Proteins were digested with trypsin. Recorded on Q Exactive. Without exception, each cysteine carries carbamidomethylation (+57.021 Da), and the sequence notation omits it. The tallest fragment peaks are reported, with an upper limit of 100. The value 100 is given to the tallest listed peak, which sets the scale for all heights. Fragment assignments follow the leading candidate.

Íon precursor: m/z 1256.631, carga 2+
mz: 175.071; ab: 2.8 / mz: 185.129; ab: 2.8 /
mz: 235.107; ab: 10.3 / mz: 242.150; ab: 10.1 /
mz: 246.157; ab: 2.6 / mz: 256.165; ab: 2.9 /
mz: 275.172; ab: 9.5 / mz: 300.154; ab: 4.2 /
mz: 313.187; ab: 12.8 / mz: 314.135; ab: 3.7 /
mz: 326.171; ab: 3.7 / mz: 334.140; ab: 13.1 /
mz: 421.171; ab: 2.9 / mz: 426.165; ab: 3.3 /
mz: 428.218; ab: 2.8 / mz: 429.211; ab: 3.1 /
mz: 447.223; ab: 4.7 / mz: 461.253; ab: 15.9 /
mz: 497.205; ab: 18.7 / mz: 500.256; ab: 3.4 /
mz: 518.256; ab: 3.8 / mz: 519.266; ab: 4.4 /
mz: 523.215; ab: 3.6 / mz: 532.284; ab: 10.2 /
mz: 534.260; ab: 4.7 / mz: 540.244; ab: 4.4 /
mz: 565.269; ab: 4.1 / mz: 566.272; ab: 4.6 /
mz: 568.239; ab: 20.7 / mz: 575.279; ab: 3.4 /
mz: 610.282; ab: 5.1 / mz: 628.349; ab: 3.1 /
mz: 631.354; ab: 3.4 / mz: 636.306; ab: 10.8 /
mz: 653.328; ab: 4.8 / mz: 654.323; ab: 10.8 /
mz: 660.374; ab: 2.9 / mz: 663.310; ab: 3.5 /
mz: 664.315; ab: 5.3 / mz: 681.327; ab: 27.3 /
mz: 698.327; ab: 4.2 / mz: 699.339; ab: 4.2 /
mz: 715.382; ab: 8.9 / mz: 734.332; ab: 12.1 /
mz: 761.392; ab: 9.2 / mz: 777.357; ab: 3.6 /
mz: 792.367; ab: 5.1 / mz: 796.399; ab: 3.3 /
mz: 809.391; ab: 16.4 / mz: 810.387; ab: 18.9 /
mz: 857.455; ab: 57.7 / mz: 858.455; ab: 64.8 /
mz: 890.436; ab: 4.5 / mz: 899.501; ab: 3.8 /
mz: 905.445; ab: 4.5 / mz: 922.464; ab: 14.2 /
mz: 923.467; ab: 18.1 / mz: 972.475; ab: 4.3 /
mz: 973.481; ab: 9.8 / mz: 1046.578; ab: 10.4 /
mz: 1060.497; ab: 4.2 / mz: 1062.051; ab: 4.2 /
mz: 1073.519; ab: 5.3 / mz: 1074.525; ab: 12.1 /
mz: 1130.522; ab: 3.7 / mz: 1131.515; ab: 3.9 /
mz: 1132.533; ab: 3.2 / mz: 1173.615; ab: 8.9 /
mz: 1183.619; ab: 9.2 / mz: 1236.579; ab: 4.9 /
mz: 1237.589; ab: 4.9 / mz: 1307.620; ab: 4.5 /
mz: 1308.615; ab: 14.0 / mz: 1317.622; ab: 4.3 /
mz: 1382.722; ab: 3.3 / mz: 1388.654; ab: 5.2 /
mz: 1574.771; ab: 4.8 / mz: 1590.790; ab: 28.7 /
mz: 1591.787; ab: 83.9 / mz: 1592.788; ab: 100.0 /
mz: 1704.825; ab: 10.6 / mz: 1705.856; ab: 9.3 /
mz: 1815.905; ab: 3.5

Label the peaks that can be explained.
857.455 is y8; 1590.790 is y15; 681.327 is b6; 568.239 is b5; 497.205 is b4; 809.391 is b7; 461.253 is y4; 922.464 is b8; 334.140 is int(FDA); 313.187 is int(ALQ); 654.323 is y12^2+; 235.107 is b2; 532.284 is y5; 275.172 is y3; 1073.519 is y10; 792.367 is b7-NH3; 610.282 is y11-NH3^2+; 1236.579 is y11; 1237.589 is y11 M+1; 653.328 is a6; 447.223 is int(FDAL); 1307.620 is y12; 905.445 is b8-NH3; 540.244 is a5; 972.475 is y9; 300.154 is int(DAL); 518.256 is int(PSVAY); 326.171 is int(PEV); 314.135 is int(TDP); 663.310 is b6-H2O; 631.354 is y6; 426.165 is int(YFD)

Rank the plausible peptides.
AYFDALQIPSVAYTDPEVAWAGK, near certain

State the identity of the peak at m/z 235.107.
m/z 235.107 is b2: the first 2 residues (AY), charge 1+.

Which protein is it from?
Dihydrolipoyl dehydrogenase (lpdA, A0AAQ0FEN1, Burkholderia cepacia), residues 465 to 487 (not unique: other genes encoding it, 16).

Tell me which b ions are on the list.
b2, b4, b5, b6, b7 and b8.